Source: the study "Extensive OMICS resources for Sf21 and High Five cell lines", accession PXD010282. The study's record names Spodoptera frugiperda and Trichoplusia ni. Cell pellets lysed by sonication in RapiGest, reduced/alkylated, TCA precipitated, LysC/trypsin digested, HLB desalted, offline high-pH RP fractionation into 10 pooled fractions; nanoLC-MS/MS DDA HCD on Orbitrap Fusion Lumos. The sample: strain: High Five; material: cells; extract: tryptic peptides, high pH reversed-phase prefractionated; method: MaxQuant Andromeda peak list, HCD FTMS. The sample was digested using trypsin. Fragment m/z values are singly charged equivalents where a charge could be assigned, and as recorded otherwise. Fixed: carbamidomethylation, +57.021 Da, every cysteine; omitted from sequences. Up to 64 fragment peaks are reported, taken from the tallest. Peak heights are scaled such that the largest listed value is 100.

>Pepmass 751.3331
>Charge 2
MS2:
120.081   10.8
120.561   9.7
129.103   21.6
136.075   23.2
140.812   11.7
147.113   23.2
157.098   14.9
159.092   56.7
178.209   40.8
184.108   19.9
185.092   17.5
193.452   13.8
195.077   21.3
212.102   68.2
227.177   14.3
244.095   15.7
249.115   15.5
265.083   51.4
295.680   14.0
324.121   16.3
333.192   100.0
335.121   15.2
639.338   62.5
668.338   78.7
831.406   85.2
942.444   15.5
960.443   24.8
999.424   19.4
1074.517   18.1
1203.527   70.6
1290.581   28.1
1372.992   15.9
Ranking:
* NPSENEYSTFWK (confidence 0.99)
Modified residues: none | Molecular formula: C68H92N16O23 | Monoisotopic mass: 1500.6521 Da | Backbone bonds with an ion: 7 of 11
Ions assigned: 147.113 [y1], 333.192 [y2], 668.338 [y5], 831.406 [y6], 960.443 [y7], 1203.527 [y9], 212.102 [b2], 129.103 [y1-18], 942.444 [y7-18], 195.077 [b2-17], 184.108 [a2], 157.098 [int(PS-28)], 185.092 [int(PS)], 120.081 [F immonium], 136.075 [Y immonium], 159.092 [W immonium]